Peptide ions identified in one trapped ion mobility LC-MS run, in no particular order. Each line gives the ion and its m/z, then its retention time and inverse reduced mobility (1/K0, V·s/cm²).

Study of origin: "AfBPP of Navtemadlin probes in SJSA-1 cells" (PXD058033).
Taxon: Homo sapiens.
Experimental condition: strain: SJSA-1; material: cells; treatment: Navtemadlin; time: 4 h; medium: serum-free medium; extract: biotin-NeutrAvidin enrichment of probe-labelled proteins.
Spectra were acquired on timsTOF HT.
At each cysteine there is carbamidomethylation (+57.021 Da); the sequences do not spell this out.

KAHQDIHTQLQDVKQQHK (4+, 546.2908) RT 3.9 min; 1/K0 = 0.867
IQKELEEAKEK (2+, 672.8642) RT 3.4 min; 1/K0 = 1.017
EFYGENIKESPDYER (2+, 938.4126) RT 8.2 min; 1/K0 = 1.183
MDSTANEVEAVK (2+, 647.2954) RT 6.1 min; 1/K0 = 0.975
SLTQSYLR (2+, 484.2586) RT 8.1 min; 1/K0 = 0.883
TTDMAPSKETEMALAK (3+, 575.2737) RT 8.0 min; 1/K0 = 0.897
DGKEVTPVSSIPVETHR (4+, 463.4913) RT 8.1 min; 1/K0 = 0.864
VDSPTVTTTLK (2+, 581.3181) RT 7.7 min; 1/K0 = 0.927
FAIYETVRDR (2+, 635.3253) RT 8.6 min; 1/K0 = 1.011
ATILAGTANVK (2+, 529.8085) RT 8.1 min; 1/K0 = 0.902
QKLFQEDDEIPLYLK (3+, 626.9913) RT 16.0 min; 1/K0 = 0.907
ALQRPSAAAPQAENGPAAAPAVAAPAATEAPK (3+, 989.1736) RT 8.7 min; 1/K0 = 1.090
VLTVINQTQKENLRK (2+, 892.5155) RT 7.3 min; 1/K0 = 1.200
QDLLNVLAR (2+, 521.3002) RT 15.5 min; 1/K0 = 0.914